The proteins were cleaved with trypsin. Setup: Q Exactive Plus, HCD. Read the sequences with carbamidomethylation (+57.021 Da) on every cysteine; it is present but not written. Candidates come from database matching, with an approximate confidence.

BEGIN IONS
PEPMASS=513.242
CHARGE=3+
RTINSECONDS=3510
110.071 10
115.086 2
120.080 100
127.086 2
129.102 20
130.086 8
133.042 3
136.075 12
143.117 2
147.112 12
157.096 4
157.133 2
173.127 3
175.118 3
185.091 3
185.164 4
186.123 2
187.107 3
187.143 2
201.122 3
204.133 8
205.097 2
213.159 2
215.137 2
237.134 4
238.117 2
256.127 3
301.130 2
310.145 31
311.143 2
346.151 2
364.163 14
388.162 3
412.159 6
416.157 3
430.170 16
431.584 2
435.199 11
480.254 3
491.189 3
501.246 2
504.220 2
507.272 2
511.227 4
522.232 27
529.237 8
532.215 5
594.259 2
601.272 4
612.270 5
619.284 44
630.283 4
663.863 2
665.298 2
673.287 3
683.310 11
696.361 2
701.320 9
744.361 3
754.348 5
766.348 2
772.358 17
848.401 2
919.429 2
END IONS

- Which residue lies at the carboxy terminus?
  K (lysine).

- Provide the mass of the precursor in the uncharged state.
  1536.704 Da = 3 × (m/z − 1.00728).

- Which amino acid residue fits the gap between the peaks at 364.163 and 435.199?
  The interval measures 71.036 and matches alanine (A), residue mass 71.037.

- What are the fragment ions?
  110.071 (Imm-H), 120.080 (Imm-F), 129.102 (y1-H2O+), 130.086 (y1-NH3+), 133.042 (Imm-C(cam)), 136.075 (Imm-Y), 147.112 (y1+), 157.096 (internal-PS-CO), 173.127 (internal-VT-CO), 185.091 (internal-PS), 186.123 (y2-H2O+), 187.107 (y2-NH3+), 201.122 (internal-VT), 204.133 (y2+), 237.134 (internal-HV), 238.117 (internal-PSA-H2O), 256.127 (internal-PSA), 301.130 (internal-YH), 310.145 (y6++), 346.151 (y3-H2O+), 364.163 (y3+), 412.159 (b3-H2O+), 416.157 (internal-PSAC), 430.170 (b3+), 435.199 (y4+), 501.246 (a4+), 504.220 (y5-H2O+), 511.227 (b4-H2O+), 522.232 (y5+), 529.237 (b4+), 601.272 (y6-H2O+), 612.270 (b5-H2O+), 619.284 (y6+), 630.283 (b5+), 683.310 (b6-H2O+), 701.320 (b6+), 744.361 (a7+), 754.348 (b7-H2O+), 766.348 (y7+), 772.358 (b7+), 919.429 (b8+)

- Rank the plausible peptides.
  Q(deam)YHVTAAFPSACGK (99%)

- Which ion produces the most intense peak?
  The annotation at m/z 120.080 is Imm-F, which stands for the immonium ion of phenylalanine.

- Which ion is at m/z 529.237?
  m/z 529.237: b4+, the first 4 residues (QYHV), charge 1+.

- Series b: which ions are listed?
  b3, b4, b5, b6, b7 and b8.